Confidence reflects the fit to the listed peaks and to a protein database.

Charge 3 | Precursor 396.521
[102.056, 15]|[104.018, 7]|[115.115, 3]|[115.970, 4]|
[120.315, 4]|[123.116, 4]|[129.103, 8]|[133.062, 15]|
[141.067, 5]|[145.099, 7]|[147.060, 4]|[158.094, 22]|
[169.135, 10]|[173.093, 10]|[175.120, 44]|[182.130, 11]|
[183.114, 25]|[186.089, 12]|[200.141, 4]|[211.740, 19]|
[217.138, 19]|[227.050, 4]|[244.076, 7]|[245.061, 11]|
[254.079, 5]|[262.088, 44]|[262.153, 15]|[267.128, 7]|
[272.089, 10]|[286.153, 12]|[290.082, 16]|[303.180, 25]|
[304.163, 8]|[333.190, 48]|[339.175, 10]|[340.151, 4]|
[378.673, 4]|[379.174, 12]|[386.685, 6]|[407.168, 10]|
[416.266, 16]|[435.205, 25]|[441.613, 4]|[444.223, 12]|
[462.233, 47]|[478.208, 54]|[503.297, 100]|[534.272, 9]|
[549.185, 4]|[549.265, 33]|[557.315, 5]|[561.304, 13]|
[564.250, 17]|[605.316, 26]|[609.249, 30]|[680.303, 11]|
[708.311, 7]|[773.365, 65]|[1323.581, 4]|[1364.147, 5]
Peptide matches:
  EASHAMVEASR, probability 0.99
Mods: none | Theoretical neutral mass: 1186.5401 Da | Matched intensity: 32% | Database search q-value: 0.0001 | Source protein: Methyl-accepting chemotaxis protein McpC (mcpC, P54576) | Species: Bacillus subtilis | Neutral mass: 1186.541 Da
Assignments:
m/z 102.056: a1
m/z 158.094: y1-NH3
m/z 173.093: a2
m/z 175.120: y1
m/z 262.153: y2
m/z 333.190: y3
m/z 407.168: b4-H2O
m/z 444.223: y4-H2O
m/z 462.233: y4
m/z 478.208: b5-H2O
m/z 561.304: y5
m/z 609.249: b6-H2O

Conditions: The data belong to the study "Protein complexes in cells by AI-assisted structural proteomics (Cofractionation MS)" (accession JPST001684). The sample was obtained from Bacillus subtilis subsp. subtilis str. 168. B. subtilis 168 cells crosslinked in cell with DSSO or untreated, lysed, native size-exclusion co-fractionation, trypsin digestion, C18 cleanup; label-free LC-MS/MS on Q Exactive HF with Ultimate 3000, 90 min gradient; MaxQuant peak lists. Recorded for this sample: strain: 168. Digestion enzyme: trypsin.